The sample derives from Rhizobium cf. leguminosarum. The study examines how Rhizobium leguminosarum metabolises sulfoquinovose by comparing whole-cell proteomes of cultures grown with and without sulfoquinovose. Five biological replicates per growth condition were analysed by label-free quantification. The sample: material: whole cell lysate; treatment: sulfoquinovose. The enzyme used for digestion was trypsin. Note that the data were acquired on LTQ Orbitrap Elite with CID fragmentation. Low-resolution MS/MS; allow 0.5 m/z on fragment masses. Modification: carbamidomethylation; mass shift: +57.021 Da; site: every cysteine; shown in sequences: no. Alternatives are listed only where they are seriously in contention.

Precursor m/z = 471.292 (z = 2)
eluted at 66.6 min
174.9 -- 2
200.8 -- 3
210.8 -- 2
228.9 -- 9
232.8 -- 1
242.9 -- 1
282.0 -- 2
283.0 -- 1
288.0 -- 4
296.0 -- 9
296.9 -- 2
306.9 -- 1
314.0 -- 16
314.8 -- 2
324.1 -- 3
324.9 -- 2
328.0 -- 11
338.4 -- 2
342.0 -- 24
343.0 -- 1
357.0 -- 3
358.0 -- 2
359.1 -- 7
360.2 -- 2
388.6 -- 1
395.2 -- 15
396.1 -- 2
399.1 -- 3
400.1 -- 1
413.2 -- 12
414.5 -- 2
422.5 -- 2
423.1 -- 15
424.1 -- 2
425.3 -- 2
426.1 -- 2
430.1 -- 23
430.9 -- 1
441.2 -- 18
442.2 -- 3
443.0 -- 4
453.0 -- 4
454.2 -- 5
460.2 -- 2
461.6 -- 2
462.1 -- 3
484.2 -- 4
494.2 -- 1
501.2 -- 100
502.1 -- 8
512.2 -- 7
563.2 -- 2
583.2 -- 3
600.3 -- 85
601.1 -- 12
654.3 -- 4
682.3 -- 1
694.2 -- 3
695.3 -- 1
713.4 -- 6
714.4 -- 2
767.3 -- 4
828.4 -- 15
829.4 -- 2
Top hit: LN[Deamidated]LVAAAIR 0.98
Modified residues: deamidation on N2; Elemental formula: C42H76N12O12; Theoretical neutral mass: 940.5706 Da; Neutral mass: 940.569 Da; Order not shown by the fragments: none
Annotated peaks: y1 +R = 174.9, y2 +I = 288.0, y3 +A = 359.1, y4 +A = 430.1, y5 +A = 501.2, y6 +V = 600.3, y7 +L = 713.4, y7²⁺ = 357.0, y8 +N[Deamidated] = 828.4, b2 +LN[Deamidated] = 228.9, b3 +L = 342.0, b4 +V = 441.2, b5 +A = 512.2, b6 +A = 583.2, b7 +A = 654.3, b8 +I = 767.3, b3-H2O = 324.1, b4-H2O = 423.1, a3 = 314.0, y4-NH3 or a4 = 413.2, y3 13C = 360.2, b4 13C = 442.2, y5 13C = 502.1, y6 13C = 601.1, y7 13C = 714.4, y8 13C = 829.4